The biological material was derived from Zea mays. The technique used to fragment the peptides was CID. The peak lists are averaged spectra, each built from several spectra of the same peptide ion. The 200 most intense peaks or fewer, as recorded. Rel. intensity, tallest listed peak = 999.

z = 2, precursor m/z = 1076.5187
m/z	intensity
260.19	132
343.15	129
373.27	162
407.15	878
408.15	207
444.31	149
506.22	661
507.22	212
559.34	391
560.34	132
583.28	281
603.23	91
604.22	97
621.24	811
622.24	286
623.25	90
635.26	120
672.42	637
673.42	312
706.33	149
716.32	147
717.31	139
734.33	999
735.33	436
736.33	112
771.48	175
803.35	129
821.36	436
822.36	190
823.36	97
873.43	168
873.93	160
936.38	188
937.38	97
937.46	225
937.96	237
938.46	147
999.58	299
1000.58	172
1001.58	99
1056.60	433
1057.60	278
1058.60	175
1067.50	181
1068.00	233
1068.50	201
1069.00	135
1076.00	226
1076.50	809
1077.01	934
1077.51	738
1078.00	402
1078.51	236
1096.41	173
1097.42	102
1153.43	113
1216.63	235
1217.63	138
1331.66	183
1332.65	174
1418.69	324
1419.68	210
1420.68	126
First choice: DYQVDLSDC(cam)GPMVLDALLK, secure
Modified residues: carbamidomethylation on C9; Formula: C93H150N22O32S2; Residues the ladder does not order: D1-Y2, P11-M12, L18-K19
Fragment matches:
* 260.19 = y2
* 373.27 = y3
* 444.31 = y4
* 559.34 = y5
* 672.42 = y6
* 771.48 = y7
* 999.58 = y9
* 1056.60 = y10
* 1216.63 = y11
* 1331.66 = y12
* 1418.69 = y13
* 873.43 = y16 2+
* 937.46 = y17 2+
* 407.15 = b3
* 506.22 = b4
* 621.24 = b5
* 734.33 = b6
* 821.36 = b7
* 936.38 = b8
* 1096.41 = b9
* 1153.43 = b10
* 603.23 = b5-H2O
* 716.32 = b6-H2O
* 803.35 = b7-H2O
* 706.33 = a6
* 1067.50 = p-H2O 2+
* 1076.50 = p 2+
* 343.15 = int QVD
* 408.15 = b3 isotope
* 507.22 = b4 isotope
* 560.34 = y5 isotope
* 622.24 = b5 isotope
* 623.25 = b5 2nd isotope
* 673.42 = y6 isotope
* 717.31 = b6-H2O isotope
* 735.33 = b6 isotope
* 736.33 = b6 2nd isotope
* 822.36 = b7 isotope
* 823.36 = b7 2nd isotope
* 873.93 = y16 2+ isotope
* 937.38 = b8 isotope
* 937.96 = y17 2+ isotope
* 938.46 = y17 2+ 2nd isotope
* 1000.58 = y9 isotope
* 1001.58 = y9 2nd isotope
* 1057.60 = y10 isotope
* 1058.60 = y10 2nd isotope
* 1068.00 = p-H2O 2+ isotope
* 1068.50 = p-H2O 2+ 2nd isotope
* 1069.00 = p-H2O 2+ 3rd isotope
* 1077.01 = p 2+ isotope
* 1077.51 = p 2+ 2nd isotope
* 1078.00 = p 2+ 3rd isotope
* 1097.42 = b9 isotope
* 1217.63 = y11 isotope
* 1332.65 = y12 isotope
* 1419.68 = y13 isotope
* 1420.68 = y13 2nd isotope